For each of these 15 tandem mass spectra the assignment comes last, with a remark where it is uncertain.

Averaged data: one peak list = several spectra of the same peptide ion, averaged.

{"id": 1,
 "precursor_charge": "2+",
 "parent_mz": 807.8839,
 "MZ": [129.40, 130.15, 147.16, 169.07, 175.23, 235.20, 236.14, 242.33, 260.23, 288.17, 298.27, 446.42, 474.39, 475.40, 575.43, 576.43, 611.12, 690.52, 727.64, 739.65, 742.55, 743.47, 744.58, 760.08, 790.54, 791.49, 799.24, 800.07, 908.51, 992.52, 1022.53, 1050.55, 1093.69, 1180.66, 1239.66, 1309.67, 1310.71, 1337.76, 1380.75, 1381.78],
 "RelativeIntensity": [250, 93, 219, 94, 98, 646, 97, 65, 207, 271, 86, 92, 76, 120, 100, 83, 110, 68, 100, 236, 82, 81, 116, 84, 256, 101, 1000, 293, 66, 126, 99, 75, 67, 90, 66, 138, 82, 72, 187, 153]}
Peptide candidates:
1. HPAESTSNTN(deam)ESVLK	likely, 75%
2. HPAESTSN(deam)TNESVLK	unlikely, 25%
Interpreted peaks (top candidate):
y1-17: 130.15
y1: 147.16
b2: 235.20
y2-18: 242.33
y2: 260.23
b3-18: 288.17
y4: 446.42
y5: 575.43
y6: 690.52
y14^2: 739.65
y7: 791.49
prec-18^2: 799.24
b9-17: 908.51
y9: 992.52
b10-18: 1022.53
y10: 1093.69
y11: 1180.66
b12-17: 1239.66
y12: 1309.67
y12 13C: 1310.71
b13-18: 1337.76
y13: 1380.75
y13 13C: 1381.78

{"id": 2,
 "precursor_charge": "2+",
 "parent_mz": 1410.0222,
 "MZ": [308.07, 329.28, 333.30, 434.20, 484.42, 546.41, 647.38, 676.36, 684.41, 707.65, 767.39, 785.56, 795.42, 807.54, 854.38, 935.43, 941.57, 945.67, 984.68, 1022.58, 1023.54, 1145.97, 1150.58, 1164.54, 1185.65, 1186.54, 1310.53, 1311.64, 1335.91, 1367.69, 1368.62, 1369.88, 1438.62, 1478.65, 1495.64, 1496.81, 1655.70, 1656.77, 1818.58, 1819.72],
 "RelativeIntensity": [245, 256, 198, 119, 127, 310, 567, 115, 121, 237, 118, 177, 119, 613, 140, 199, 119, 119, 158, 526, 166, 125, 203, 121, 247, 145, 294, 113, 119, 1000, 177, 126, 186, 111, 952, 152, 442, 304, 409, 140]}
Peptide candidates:
1. FGFC(cam)GDTSEYC(cam)GAGC(cam)QSQC(cam)TGC(cam)GPR	confident, 99%
Interpreted peaks:
y3: 329.28
a4: 484.42
y5: 546.41
y6: 647.38
b6: 684.41
b7-18: 767.39
b7: 785.56
y7: 807.54
b8-18: 854.38
y8: 935.43
y9: 1022.58
y9 13C: 1023.54
y10: 1150.58
b10: 1164.54
y11: 1310.53
y11 13C: 1311.64
y12: 1367.69
y12 13C: 1368.62
y13: 1438.62
y14-17: 1478.65
y14: 1495.64
y14 13C: 1496.81
y15: 1655.70
y15 13C: 1656.77
y16: 1818.58
y16 13C: 1819.72

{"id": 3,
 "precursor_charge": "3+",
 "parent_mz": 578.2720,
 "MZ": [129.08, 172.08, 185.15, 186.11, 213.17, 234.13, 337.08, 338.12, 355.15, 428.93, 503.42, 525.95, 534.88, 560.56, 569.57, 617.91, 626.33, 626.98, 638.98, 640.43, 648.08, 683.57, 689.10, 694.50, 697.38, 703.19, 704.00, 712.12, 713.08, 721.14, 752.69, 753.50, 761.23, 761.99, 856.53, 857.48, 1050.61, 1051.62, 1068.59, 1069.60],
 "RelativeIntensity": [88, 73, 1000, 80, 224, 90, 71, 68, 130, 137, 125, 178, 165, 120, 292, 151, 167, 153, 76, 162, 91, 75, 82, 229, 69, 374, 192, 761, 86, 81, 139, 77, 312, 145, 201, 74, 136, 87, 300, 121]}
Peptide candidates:
1. IVGNNS(ph)PDSEHRLSK	confident, 99%
Interpreted peaks:
y1-18: 129.08
a2: 185.15
b2: 213.17
y2: 234.13
y7^2: 428.93
y4: 503.42
y9-18^2: 525.95
y9^2: 534.88
y10-98^2: 569.57
y11-98^2: 626.33
y5: 640.43
y12-98^2: 683.57
y13-98^2: 712.12
y13^2: 761.23
y7: 856.53
y7 13C: 857.48
y9-18: 1050.61
y9-18 13C: 1051.62
y9: 1068.59
y9 13C: 1069.60

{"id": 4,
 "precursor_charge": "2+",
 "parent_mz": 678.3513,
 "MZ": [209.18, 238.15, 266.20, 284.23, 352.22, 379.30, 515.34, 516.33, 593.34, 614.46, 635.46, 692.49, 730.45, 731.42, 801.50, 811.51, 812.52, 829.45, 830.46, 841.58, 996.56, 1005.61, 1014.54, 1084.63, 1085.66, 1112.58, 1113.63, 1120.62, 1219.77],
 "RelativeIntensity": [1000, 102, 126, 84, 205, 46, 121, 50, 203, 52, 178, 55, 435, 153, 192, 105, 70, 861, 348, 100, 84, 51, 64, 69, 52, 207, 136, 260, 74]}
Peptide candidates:
1. HVDYSQVPSVPK	probable, 90%
Interpreted peaks:
a2: 209.18
b3: 352.22
b4: 515.34
b4 13C: 516.33
b6: 730.45
b6 13C: 731.42
a7: 801.50
b7-18: 811.51
b7: 829.45
b7 13C: 830.46
y8: 841.58
b9-17: 996.56
a10: 1084.63
b10: 1112.58
b10 13C: 1113.63

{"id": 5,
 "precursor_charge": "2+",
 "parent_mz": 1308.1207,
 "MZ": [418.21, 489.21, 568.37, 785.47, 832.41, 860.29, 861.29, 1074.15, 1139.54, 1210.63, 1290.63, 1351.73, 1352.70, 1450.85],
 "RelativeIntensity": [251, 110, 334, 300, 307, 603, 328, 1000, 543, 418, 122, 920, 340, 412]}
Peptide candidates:
1. FASVPC(cam)GGGGGM(ox)AVAAAGPAAGGAAPAAEAK	possible, 60%
Interpreted peaks:
y4: 418.21
y5: 489.21
y6-18: 568.37
y9: 785.47
y17: 1351.73
y17 13C: 1352.70
y18: 1450.85

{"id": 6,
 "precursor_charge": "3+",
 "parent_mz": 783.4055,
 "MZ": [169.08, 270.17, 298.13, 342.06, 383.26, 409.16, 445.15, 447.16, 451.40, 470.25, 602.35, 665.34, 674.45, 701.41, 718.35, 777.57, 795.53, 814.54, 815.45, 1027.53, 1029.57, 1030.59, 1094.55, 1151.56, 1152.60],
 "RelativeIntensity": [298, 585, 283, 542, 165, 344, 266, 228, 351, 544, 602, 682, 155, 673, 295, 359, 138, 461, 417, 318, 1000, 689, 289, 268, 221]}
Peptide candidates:
1. GFGPDEVPDLYEGASLVEVVKK	probable, 90%
Interpreted peaks:
y8^2: 451.40
y5: 602.35
y6: 701.41
y13^2: 718.35
prec-18^3: 777.57
y7: 814.54
b10: 1027.53
y10: 1029.57
y10 13C: 1030.59

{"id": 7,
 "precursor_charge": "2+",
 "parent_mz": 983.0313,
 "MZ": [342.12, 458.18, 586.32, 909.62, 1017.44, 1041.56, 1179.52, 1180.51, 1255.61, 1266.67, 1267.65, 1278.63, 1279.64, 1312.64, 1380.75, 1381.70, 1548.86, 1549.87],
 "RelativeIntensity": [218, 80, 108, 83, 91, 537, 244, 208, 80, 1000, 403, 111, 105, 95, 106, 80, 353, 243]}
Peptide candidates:
1. FPTAPANPGAPALTLGSVQR	probable, 90%
Interpreted peaks:
y19^2: 909.62
y10: 1041.56
y13: 1266.67
y13 13C: 1267.65
a14: 1278.63
y14: 1380.75
y14 13C: 1381.70
y16: 1548.86
y16 13C: 1549.87

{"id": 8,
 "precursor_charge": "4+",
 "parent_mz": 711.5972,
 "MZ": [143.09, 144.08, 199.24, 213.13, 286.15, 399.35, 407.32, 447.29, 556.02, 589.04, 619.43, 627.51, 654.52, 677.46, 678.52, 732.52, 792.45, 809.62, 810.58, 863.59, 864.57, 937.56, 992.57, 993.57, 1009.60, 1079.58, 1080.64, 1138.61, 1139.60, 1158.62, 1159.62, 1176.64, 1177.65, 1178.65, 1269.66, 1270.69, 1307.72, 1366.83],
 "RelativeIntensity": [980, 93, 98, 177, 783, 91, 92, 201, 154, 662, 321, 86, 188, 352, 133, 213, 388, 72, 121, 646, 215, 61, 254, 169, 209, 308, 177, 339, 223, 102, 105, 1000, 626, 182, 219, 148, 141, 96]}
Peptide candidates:
1. GIDIPDVAHVINYEMPSSIDTYTHR	probable, 90%
Interpreted peaks:
a2: 143.09
b3: 286.15
b4: 399.35
y10^2: 589.04
y11^2: 654.52
y5: 677.46
y5 13C: 678.52
y6: 792.45
y8: 992.57
y8 13C: 993.57
y9: 1079.58
y9 13C: 1080.64
y10-18: 1158.62
y10-17: 1159.62
y10: 1176.64
y10 13C: 1177.65
y11: 1307.72

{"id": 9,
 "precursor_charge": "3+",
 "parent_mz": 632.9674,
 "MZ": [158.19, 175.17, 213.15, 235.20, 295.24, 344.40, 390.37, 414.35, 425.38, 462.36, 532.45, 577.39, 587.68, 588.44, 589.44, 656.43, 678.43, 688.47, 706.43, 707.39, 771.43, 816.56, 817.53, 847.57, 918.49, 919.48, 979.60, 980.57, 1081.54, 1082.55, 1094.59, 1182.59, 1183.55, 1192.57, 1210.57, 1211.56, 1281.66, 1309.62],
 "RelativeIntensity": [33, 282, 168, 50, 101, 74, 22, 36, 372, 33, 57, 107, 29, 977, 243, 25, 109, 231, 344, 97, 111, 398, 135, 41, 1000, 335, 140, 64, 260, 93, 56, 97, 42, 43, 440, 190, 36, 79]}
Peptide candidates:
1. FGTRDEPDYEVYLHR	confident, 99%
Interpreted peaks:
y1-17: 158.19
y1: 175.17
y3^2: 213.15
y5^2: 344.40
y3: 425.38
b4: 462.36
b9-18^2: 532.45
b5: 577.39
y4: 588.44
y4 13C: 589.44
a6: 678.43
b6-18: 688.47
b6: 706.43
b6 13C: 707.39
y6: 816.56
y6 13C: 817.53
b8: 918.49
b8 13C: 919.48
y7: 979.60
y7 13C: 980.57
b9: 1081.54
b9 13C: 1082.55
y8: 1094.59
a10: 1182.59
b10-18: 1192.57
b10: 1210.57
b10 13C: 1211.56
a11: 1281.66
b11: 1309.62

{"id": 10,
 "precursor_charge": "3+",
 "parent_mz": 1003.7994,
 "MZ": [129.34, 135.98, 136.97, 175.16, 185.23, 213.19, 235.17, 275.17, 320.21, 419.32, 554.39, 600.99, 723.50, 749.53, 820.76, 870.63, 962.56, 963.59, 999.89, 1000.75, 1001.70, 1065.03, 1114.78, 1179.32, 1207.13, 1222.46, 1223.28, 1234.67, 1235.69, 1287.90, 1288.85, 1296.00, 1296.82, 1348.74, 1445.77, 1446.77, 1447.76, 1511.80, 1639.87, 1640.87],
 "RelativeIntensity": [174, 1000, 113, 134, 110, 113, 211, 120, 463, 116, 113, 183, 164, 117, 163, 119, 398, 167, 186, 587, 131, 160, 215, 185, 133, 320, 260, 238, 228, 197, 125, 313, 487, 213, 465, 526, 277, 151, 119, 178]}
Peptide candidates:
1. GVYVFSENNPYVGHPNPMQ(deam)EGQELFR	unlikely, 30%
2. GVYVFSENNPYVGHPN(deam)PMQEGQELFR	unlikely, 25%
3. GVYVFSEN(deam)NPYVGHPNPMQEGQELFR	unlikely, 20%
4. GVYVFSENN(deam)PYVGHPNPMQEGQELFR	unlikely, 20%
Interpreted peaks (top candidate):
a2: 129.34
imm Y: 135.98
y1: 175.16
b3: 320.21
b4: 419.32
b10^2: 554.39
y6: 749.53
y14^2: 820.76
y15^2: 870.63
y17^2: 1000.75
y19^2: 1114.78
y20^2: 1179.32
y21^2: 1222.46
y22^2: 1296.00
y12: 1446.77
y12 13C: 1447.76
y14: 1640.87

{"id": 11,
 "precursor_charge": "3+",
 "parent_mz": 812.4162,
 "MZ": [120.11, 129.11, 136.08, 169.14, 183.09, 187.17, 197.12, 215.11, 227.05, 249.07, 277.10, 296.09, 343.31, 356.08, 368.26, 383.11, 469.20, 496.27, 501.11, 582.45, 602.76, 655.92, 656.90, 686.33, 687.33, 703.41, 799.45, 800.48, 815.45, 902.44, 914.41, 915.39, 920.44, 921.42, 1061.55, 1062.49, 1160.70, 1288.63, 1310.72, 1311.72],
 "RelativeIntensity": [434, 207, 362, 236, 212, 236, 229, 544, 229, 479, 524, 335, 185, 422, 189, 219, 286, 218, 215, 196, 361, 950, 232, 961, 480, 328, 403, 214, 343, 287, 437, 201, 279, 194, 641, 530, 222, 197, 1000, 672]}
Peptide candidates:
1. IYLTADENVQGAVFDLPEEIAK	possible, 45%
2. IYITADENVQGAVFDLPEEIAK	possible, 45%
Interpreted peaks (top candidate):
imm F: 120.11
y1-18: 129.11
imm Y: 136.08
a2: 249.07
b2: 277.10
b11^2: 602.76
y6: 686.33
y6 13C: 687.33
y7: 799.45
y7 13C: 800.48
y15^2: 815.45
b8-18: 902.44
y8: 914.41
y8 13C: 915.39
b8: 920.44
b8 13C: 921.42
y9: 1061.55
y9 13C: 1062.49
y10: 1160.70
y12: 1288.63

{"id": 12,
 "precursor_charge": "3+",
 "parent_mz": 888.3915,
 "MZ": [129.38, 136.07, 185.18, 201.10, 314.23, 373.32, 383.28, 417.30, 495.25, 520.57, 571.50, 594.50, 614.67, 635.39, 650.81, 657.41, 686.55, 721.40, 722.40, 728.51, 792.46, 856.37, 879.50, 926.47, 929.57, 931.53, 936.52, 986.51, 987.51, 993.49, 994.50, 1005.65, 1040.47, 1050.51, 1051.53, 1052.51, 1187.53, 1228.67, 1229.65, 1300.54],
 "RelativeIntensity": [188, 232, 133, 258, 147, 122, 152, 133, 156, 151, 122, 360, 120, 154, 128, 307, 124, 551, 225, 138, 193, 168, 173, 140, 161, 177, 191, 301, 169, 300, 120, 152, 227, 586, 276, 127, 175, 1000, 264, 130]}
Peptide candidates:
1. KM(ox)DDEYQNFLAELGGGSAPESM(ox)NK	confident, 99%
Interpreted peaks:
imm Y: 136.07
b3-18: 373.32
y4: 495.25
b9^2: 594.50
b5: 635.39
b10^2: 650.81
b11^2: 686.55
y6: 721.40
y6 13C: 722.40
y7: 792.46
y8: 879.50
b7: 926.47
y9: 936.52
y10: 993.49
y10 13C: 994.50
b8: 1040.47
y11: 1050.51
y11 13C: 1051.53
b9: 1187.53
b10: 1300.54

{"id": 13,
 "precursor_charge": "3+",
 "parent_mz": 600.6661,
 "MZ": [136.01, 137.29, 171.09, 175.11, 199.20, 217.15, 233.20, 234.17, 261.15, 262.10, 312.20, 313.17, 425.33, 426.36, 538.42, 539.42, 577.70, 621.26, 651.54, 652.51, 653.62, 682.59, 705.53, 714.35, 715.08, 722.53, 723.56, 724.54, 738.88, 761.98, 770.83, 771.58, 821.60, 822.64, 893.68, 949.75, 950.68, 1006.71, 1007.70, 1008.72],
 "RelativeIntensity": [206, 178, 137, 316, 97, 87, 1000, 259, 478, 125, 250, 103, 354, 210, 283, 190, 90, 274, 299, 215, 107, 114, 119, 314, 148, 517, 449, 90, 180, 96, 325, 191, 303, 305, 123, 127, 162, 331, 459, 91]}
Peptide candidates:
1. FLLGESM(ox)GGAVALLLHR	confident, 99%
Interpreted peaks:
y1: 175.11
a2: 233.20
b2: 261.15
y2: 312.20
y3: 425.33
y4: 538.42
y11^2: 577.70
y12^2: 621.26
y5: 651.54
y6-17 or y14-17^2: 705.53
y14^2: 714.35
y6: 722.53
y15^2: 770.83
y7: 821.60
y9: 949.75
y10: 1006.71

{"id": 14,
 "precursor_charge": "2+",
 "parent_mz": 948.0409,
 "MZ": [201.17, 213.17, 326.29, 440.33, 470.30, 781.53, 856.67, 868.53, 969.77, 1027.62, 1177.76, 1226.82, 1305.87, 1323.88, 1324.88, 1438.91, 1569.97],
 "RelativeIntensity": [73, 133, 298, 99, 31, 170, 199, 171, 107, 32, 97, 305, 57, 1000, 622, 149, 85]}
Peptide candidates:
1. ILVMDPPC(cam)ISILSPVLK	probable, 90%
Interpreted peaks:
b3: 326.29
b4-17: 440.33
y8: 856.67
y9: 969.77
y11: 1226.82
y12-18: 1305.87
y12: 1323.88
y12 13C: 1324.88
y13: 1438.91
y14: 1569.97

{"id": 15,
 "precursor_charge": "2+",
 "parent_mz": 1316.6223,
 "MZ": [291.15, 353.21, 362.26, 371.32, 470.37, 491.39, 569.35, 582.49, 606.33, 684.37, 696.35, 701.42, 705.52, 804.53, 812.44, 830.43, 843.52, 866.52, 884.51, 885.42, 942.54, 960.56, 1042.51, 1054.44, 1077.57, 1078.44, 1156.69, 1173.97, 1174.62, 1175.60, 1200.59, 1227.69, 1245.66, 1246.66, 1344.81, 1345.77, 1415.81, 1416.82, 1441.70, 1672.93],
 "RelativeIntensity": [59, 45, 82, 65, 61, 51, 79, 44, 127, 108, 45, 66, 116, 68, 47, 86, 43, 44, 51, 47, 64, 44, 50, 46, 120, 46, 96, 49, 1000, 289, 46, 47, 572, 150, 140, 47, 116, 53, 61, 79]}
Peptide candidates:
1. FVDGNGQELEQAVAPGSEVVDEASGK	probable, 90%
Interpreted peaks:
y3: 291.15
b3 or y4: 362.26
y5: 491.39
y6: 606.33
b7-17: 701.42
y7: 705.52
y8: 804.53
b8-17: 830.43
y18-18^2: 884.51
b9-18: 942.54
b9: 960.56
y11: 1077.57
y11 13C: 1078.44
y12-18: 1156.69
y12: 1174.62
y12 13C: 1175.60
b11-17: 1200.59
y13-18: 1227.69
y13: 1245.66
y13 13C: 1246.66
y14: 1344.81
y14 13C: 1345.77
y15: 1415.81
y15 13C: 1416.82
b14-17: 1441.70
y17: 1672.93

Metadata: Material from Zea mays was analysed. The experiment used HCD for fragmentation. Fragment tolerance: 0.5 m/z.